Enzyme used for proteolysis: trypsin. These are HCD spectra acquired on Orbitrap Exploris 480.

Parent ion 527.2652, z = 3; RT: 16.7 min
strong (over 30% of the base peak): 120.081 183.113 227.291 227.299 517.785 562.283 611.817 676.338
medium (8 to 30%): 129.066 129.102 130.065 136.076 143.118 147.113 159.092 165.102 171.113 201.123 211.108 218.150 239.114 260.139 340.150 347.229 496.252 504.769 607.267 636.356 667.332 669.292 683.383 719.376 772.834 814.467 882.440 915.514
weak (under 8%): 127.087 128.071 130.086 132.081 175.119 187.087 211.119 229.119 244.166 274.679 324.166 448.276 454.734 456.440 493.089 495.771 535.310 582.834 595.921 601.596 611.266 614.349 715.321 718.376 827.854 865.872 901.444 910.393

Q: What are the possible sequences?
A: EVEVDRSETSTSLK (prob. 99%)

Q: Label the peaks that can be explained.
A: y1 (147.113); y3 (347.229); y4 (448.276); y5 (535.310); y6 (636.356); y9^2 (504.769); y10^2 (562.283); y11^2 (611.817); y12^2 (676.338); b2 (229.119); y1-H2O (129.102); y1-NH3 (130.086); y9-NH3^2 (496.252); y12-H2O^2 (667.332); b2-H2O (211.108); b3-H2O (340.150); a2 (201.123)

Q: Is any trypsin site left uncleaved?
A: 1 skipped, after R6.